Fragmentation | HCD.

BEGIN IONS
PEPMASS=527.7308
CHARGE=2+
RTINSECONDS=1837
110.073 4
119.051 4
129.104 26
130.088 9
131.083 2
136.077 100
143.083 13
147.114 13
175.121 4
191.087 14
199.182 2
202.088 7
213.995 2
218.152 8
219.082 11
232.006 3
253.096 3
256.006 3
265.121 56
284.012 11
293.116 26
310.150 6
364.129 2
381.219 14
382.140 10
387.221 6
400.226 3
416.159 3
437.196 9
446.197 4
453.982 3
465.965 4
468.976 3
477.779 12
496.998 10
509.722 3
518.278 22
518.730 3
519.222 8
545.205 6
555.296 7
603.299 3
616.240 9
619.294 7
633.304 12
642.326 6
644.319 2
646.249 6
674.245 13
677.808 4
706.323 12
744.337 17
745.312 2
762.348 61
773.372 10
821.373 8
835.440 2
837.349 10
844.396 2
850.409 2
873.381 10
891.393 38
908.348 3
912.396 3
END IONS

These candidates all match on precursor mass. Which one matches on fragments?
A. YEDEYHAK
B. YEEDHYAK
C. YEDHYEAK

YEEDHYAK (B). How many b and y ions does each candidate match? 8 for A, 11 for B and 8 for C.

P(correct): 99%
Assignments: imm(Y) (136.08) | y6 (762.35) | a2 (265.12) | y7 (891.39) | y1-H2O (129.10) | b2 (293.12) | y4 (518.28) | y6-H2O (744.34) | y3 (381.22) | y1 (147.11) | b5 (674.25) | y5 (633.30) | y7-H2O (873.38) | EDH internal (382.14) | y1-NH3 (130.09) | y7-H2O++ (437.20) | y2 (218.15) | prec-NH3++ (519.22) | EDHY internal (545.21) | a5 (646.25) | imm(H) (110.07) | y7++ (446.20) | b7 (908.35) | DH internal (253.10) | DHY internal (416.16) | prec-H2O++ (518.73) | EDH-H2O internal (364.13)